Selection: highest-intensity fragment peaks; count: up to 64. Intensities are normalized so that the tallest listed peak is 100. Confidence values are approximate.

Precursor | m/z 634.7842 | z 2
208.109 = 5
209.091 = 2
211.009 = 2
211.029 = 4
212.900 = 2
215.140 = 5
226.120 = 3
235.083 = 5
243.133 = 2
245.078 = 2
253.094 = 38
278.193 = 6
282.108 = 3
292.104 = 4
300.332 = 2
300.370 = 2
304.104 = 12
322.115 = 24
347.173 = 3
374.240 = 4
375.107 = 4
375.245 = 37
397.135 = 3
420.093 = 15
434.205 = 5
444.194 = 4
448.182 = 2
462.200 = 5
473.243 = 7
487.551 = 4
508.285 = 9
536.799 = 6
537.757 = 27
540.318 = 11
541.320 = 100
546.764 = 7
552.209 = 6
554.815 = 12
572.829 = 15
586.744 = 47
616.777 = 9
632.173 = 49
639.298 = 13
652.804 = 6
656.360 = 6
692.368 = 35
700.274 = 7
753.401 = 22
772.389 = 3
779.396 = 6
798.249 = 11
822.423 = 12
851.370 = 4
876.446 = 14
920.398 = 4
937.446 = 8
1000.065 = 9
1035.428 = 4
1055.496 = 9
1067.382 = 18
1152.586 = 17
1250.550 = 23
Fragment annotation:
mz,ion
692.368,y6
876.446,y8
508.285,y4
473.243,y9-H3PO4++
779.396,y7
208.109,b2-H2O
375.107,b3-H2O
226.120,b2
209.091,b2-NH3
Proposed sequence: QPS(ph)PSPSPTER(+6)
Confidence: 85%
Chemical formula: C43[13C]6H80N15O22P | Precursor mass error: -0.2 ppm | Share of listed intensity explained: 11% | Bonds covered: 5 of 10 | Taxon: Homo sapiens | Neutral mass: 1267.554 Da

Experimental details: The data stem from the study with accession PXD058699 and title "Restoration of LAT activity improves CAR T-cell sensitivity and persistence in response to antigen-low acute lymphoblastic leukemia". The sample material stems from Homo sapiens. Proteolysis was carried out with trypsin. Acquisition was done on Q Exactive HF-X. Fragment peaks have been charge-reduced to 1+ wherever their charge could be determined.